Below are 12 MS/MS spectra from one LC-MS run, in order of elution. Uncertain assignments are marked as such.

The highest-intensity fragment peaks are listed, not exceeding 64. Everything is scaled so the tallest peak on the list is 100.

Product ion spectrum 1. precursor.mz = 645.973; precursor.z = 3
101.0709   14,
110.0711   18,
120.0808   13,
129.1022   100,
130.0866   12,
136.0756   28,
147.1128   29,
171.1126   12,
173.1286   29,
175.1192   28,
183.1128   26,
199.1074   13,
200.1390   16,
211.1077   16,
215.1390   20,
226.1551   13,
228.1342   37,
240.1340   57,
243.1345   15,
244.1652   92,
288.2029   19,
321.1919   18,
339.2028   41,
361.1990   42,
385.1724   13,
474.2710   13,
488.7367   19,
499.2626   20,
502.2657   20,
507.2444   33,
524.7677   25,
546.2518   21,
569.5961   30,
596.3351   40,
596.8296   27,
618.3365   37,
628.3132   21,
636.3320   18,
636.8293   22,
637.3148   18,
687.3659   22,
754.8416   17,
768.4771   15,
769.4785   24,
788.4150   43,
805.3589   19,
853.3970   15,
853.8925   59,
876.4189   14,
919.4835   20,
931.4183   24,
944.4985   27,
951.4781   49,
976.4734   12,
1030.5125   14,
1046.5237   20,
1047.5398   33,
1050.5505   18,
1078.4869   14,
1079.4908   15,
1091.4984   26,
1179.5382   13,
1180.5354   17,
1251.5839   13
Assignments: nothing assigned
Best candidate: no reliable match

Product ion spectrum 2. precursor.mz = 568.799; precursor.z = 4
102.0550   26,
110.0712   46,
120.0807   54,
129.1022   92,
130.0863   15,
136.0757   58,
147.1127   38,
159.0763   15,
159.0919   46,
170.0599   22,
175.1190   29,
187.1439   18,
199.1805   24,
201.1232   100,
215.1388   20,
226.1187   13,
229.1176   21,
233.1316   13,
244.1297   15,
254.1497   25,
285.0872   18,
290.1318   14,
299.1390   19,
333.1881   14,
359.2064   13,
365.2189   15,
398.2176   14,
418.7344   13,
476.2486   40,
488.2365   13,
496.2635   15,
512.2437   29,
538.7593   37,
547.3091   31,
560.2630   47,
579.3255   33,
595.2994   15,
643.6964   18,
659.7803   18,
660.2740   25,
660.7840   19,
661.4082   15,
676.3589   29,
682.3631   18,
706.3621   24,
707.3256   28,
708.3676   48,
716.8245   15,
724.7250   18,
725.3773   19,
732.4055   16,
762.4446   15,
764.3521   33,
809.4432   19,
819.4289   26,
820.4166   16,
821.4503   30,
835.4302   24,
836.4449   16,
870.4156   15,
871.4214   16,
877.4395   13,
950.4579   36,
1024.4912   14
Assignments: y1 +K (147.1127), y8+++ (254.1497), b2 +SL (201.1232), y1-H2O (129.1022), y1-NH3 (130.0863), y2-NH3 (244.1297), immonium E (102.0550), immonium F (120.0807)
Best candidate: SLQKMFMLIGFSEKAGSGVNK
Conf.: 30%

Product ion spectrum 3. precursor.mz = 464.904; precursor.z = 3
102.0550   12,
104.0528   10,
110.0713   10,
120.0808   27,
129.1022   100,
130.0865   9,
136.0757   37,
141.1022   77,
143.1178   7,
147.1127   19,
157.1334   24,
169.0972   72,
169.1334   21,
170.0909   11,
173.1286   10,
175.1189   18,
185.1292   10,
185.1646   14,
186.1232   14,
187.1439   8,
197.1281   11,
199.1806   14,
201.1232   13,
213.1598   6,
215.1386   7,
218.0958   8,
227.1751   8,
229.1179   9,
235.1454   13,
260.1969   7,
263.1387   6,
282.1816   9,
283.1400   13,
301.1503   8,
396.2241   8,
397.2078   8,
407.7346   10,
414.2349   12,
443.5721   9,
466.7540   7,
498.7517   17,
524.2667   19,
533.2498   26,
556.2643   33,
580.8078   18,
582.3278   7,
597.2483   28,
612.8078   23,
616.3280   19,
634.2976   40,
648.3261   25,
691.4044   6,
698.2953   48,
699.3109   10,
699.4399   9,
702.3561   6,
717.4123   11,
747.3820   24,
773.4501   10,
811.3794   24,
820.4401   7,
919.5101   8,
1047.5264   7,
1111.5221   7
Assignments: nothing assigned
Best candidate: no reliable match

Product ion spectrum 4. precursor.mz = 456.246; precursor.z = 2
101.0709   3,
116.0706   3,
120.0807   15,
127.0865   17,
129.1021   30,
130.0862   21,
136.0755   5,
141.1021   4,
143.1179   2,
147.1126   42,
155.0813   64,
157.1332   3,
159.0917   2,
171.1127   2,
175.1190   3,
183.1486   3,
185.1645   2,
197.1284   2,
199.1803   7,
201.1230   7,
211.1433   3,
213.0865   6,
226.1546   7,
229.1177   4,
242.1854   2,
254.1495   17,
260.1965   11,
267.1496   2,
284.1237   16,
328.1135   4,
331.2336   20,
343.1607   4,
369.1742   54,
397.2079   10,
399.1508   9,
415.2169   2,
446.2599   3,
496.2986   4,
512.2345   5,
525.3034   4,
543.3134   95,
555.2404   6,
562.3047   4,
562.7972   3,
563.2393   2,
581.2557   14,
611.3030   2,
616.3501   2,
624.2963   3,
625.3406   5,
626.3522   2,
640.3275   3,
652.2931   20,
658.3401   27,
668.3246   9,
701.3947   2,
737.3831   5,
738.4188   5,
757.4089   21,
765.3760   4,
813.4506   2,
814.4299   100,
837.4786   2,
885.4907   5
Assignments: nothing assigned
Best candidate: unknown

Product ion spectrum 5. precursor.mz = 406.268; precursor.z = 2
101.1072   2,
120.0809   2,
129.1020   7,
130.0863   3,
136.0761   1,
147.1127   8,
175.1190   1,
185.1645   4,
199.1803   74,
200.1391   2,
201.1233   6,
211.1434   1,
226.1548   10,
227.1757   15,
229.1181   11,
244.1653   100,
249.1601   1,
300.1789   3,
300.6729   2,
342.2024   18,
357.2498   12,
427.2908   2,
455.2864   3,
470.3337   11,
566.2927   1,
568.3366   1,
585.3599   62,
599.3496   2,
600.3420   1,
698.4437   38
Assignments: y1 +K (147.1127), y2 +P (244.1653), y3 +L (357.2498), y4 +I (470.3337), y5 +D (585.3599), y6 +L (698.4437), b2 +LL (227.1757), b3 +D (342.2024), b4 +I (455.2864), y1-H2O (129.1020), y1-NH3 (130.0863), y2-H2O (226.1548), y5-NH3 (568.3366), a2 (199.1803), a4 (427.2908), int. LD-CO (201.1233), int. LP (211.1434), int. LD (229.1181), immonium K (101.1072)
Best candidate: LLDILPK
Conf.: 90%

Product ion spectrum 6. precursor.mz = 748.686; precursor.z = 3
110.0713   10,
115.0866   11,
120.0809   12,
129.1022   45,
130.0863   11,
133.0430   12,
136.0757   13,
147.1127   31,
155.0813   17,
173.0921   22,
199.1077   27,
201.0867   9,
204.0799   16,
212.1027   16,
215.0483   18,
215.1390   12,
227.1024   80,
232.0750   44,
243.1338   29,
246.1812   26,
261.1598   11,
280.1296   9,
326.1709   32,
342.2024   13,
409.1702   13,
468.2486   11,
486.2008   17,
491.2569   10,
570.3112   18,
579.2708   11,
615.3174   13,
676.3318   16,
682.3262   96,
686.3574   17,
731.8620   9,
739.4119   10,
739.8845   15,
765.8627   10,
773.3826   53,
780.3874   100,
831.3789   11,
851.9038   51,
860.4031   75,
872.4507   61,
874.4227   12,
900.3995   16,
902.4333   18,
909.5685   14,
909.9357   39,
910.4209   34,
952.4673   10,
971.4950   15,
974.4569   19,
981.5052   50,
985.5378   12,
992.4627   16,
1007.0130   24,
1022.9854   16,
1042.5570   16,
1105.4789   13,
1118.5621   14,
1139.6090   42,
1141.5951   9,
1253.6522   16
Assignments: nothing assigned
Best candidate: no peptide assigned
A peptide near this m/z would explain some peaks: AC[Carbamidomethyl]ADNSIMKNPGIVSAFSYAK (3+), giving y1 (147.1127), b2 (232.0750), y4 (468.2486), y5 (615.3174), y7 (773.3826), y8 (872.4507), y9 (985.5378), y10 (1042.5570), b10 (1105.4789), y11 (1139.6090), y12 (1253.6522)

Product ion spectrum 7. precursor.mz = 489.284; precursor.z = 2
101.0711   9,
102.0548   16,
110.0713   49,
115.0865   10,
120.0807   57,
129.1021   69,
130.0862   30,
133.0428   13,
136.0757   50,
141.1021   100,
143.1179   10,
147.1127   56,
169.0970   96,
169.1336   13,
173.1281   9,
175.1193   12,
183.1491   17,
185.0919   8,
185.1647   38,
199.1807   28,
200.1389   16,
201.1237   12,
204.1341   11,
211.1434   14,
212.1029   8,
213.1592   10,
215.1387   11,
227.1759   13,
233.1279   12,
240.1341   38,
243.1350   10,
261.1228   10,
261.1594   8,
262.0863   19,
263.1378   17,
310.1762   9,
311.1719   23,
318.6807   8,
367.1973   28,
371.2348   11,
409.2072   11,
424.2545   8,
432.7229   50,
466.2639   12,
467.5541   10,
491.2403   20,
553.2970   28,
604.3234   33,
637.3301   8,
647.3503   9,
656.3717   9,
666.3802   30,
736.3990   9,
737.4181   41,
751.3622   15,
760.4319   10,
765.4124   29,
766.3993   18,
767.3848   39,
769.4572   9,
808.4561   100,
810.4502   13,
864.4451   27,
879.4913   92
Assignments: y1 +K (147.1127), y3 +FD (409.2072), y6 +KEV (765.4124), b2 +VI (213.1592), y1-H2O (129.1021), y1-NH3 (130.0862), a2 (185.1647), immonium E (102.0548), immonium F (120.0807)
Best candidate: VIKEVFDK
Conf.: 50%

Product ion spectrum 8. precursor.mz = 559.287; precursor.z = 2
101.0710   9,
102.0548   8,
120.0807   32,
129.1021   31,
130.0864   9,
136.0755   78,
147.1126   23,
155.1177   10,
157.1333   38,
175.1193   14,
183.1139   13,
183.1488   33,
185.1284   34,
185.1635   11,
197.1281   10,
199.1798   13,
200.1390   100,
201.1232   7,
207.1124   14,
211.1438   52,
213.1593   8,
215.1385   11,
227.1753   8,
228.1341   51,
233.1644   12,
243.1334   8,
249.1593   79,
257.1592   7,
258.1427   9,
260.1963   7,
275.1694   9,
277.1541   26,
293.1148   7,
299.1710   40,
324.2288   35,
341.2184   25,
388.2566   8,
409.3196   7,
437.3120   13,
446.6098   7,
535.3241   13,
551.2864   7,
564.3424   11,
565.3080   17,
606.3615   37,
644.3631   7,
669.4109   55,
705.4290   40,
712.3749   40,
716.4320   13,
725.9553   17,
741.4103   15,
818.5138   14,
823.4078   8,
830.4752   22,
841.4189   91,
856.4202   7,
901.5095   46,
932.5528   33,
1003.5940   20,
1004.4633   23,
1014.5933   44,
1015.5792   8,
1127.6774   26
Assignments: y1 +R (175.1193), y4 +YQV (565.3080), y5 +F (712.3749), y6 +E (841.4189), b2 +LY (277.1541), y2-NH3 (257.1592), y6-H2O (823.4078), a2 (249.1593), immonium Q (101.0710), immonium E (102.0548), immonium F (120.0807), immonium Y (136.0755)
Best candidate: LYEFYQVR
Conf.: 75%
Further peaks fit a co-eluting peptide: IANLVAFLQK (2+), giving y1 (147.1126), b2 (185.1284), y2 (275.1694), b3 (299.1710), y3 (388.2566), y4 (535.3241), y5 (606.3615), y6 (705.4290), y7 (818.5138), y8 (932.5528), y9 (1003.5940)

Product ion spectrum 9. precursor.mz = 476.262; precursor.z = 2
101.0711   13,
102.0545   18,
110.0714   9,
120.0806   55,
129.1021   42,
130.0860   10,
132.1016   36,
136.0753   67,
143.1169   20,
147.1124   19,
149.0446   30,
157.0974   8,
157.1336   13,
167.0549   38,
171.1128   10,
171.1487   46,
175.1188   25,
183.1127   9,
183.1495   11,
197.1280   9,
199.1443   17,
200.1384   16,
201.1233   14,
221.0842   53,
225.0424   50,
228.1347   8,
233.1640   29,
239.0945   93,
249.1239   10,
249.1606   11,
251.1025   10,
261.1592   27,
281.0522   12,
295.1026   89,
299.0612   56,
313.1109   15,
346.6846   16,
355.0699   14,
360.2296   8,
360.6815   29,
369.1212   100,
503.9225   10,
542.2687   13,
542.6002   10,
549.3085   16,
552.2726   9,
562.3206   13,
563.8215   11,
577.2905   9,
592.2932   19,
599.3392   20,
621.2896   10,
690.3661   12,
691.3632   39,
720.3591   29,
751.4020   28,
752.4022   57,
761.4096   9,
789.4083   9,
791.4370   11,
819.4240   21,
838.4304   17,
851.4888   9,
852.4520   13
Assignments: y1 +K (147.1124), y2 +N (261.1592), y3 +V (360.2296), y6 +DYI (751.4020), b2 +TV (201.1233), b5 +DYI (592.2932), b6 +V (691.3632), y1-H2O (129.1021), y1-NH3 (130.0860), b2-H2O (183.1127), immonium Y (136.0753)
Best candidate: TVDYIVNK
Conf.: 40%
Alternatives: IFVTEGTGK 25%

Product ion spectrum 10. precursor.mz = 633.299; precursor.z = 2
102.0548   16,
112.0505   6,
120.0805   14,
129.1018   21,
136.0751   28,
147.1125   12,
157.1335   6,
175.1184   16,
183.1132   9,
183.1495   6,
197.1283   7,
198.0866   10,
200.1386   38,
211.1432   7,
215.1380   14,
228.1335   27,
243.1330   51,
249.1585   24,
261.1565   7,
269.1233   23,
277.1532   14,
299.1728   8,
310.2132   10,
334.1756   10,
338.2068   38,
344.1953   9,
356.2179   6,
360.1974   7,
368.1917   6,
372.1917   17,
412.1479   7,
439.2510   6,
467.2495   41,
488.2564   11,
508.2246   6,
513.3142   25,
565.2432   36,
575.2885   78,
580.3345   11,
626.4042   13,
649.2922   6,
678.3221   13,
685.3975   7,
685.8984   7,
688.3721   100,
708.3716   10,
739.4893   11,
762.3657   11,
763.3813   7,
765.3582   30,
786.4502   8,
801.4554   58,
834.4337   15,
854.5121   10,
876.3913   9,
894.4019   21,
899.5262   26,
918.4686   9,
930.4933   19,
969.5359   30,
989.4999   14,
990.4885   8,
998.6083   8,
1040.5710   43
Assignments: nothing assigned
Best candidate: unassigned

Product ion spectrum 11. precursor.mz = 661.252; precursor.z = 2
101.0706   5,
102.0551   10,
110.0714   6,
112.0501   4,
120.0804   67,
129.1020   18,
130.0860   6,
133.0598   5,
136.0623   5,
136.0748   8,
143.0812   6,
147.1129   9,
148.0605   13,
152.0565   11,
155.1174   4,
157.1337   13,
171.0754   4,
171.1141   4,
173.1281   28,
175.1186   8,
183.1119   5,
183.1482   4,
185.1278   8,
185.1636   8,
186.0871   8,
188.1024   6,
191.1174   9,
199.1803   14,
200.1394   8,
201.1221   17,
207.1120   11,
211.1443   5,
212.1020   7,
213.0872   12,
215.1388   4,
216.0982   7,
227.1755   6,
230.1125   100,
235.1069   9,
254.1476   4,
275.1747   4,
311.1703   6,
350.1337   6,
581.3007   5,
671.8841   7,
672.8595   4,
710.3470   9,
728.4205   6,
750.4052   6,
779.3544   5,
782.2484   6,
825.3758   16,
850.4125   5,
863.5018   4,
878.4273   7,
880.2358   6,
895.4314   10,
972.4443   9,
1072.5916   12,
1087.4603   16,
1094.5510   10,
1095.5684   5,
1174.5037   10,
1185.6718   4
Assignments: nothing assigned
Best candidate: not identified

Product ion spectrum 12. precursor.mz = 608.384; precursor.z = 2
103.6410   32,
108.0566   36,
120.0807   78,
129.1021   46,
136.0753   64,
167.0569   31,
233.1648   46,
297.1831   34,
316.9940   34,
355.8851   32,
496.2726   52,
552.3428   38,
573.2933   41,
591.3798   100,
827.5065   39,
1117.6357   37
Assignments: y7 (827.5065), immonium F (120.0807)
Best candidate: KFILISPKNR
Conf.: 60%

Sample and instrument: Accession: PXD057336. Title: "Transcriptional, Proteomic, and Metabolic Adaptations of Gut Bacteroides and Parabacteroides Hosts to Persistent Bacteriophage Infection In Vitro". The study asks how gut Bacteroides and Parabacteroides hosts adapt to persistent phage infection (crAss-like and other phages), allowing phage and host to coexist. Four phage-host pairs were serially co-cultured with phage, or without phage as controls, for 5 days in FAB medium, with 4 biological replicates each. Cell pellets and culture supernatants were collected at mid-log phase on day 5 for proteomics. Protein cleavage by trypsin. Acquisition details: instrument Orbitrap Exploris 480, fragmentation HCD.